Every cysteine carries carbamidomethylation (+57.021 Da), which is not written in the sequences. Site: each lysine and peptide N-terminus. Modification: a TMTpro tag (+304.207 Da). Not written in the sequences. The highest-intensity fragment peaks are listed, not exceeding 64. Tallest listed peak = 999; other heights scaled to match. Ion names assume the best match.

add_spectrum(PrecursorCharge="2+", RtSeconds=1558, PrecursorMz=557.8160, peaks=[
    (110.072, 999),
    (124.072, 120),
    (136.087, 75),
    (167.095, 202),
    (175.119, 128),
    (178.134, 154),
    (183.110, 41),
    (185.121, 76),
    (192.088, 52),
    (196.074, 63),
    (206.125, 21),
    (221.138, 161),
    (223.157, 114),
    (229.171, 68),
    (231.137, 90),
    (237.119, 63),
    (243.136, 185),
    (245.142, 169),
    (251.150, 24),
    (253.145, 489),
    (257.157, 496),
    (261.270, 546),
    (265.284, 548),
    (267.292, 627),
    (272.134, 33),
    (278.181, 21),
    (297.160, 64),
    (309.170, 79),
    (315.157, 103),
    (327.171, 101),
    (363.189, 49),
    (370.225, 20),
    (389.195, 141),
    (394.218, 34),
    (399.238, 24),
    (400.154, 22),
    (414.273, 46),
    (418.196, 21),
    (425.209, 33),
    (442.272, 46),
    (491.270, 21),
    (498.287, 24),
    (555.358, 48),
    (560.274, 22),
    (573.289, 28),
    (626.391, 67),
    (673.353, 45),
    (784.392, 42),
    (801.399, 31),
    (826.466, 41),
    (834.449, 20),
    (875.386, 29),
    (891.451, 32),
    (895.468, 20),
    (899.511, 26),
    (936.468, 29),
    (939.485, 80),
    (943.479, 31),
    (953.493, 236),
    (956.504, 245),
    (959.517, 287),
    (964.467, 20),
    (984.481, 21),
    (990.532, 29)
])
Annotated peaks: 175.119 y1 +R | 418.196 y3 +EN | 560.274 y5 +AA | 673.353 y6 +L | 442.272 b1 +H | 555.358 b2 +L | 626.391 b3 +A | 826.466 b5 +AE | 272.134 y2-NH3 | 414.273 a1 | 110.072 immonium H
Proposed sequence: HLAAENR
Chance of being right: 95%
Runners-up: none close
Modified residues: only the fixed ones; Matched intensity: 19%; Residues whose order the peaks leave open: none

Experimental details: Species: Cricetulus griseus. Sample details: run type: fraction series; strain: CHO-K1 GS; material: cells; extract: tryptic peptides, high pH reversed-phase fraction; fraction: fraction 1. Enzymatic digestion was performed using trypsin. Acquisition instrument: timsTOF Pro.